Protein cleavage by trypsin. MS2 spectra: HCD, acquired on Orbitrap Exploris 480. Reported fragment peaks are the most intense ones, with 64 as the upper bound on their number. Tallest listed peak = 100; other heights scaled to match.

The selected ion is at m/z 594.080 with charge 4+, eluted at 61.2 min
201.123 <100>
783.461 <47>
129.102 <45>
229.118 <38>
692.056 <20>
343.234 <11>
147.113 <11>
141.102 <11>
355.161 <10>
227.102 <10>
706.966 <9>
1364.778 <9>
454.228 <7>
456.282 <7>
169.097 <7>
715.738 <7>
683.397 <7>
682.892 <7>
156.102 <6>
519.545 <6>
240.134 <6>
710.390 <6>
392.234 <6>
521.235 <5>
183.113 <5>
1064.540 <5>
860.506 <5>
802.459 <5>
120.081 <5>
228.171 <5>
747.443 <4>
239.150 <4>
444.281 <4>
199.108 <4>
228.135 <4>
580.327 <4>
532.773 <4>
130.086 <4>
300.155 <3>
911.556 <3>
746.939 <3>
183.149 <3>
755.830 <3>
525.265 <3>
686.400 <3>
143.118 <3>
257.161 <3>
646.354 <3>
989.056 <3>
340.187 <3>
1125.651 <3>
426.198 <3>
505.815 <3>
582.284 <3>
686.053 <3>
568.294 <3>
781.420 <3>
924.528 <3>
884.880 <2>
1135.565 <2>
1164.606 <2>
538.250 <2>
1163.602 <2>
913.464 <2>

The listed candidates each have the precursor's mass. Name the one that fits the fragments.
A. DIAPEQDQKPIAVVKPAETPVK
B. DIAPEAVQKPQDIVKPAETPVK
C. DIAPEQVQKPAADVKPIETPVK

DIAPEQVQKPAADVKPIETPVK, labeled C. Matched b and y ions by option: 10 for A, 9 for B and 19 for C.

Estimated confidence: almost certain, 99%
Assignments: 147.113: y1, 343.234: y3, 444.281: y4, 783.461: y7, 392.234: y7++, 911.556: y8, 456.282: y8++, 505.815: y9++, 1125.651: y10, 1364.778: y13, 682.892: y13++, 746.939: y14++, 860.506: y16++, 924.528: y17++, 989.056: y18++, 692.056: y19+++, 715.738: y20+++, 229.118: b2, 300.155: b3, 129.102: y1-H2O, 130.086: y1-NH3, 228.171: y2-H2O, 802.459: y15-NH3++, 201.123: a2, 141.102: int(AP-CO), 169.097: int(AP), 199.108: int(TP), 227.102: int(PE), 228.135: int(QV), 240.134: int(PAA), 257.161: int(QK), 340.187: int(PIE), 355.161: int(PEQ), 426.198: int(APEQ), 454.228: int(PEQV), 582.284: int(PEQVQ), 683.397: y13++ iso1, 747.443: y14++ iso1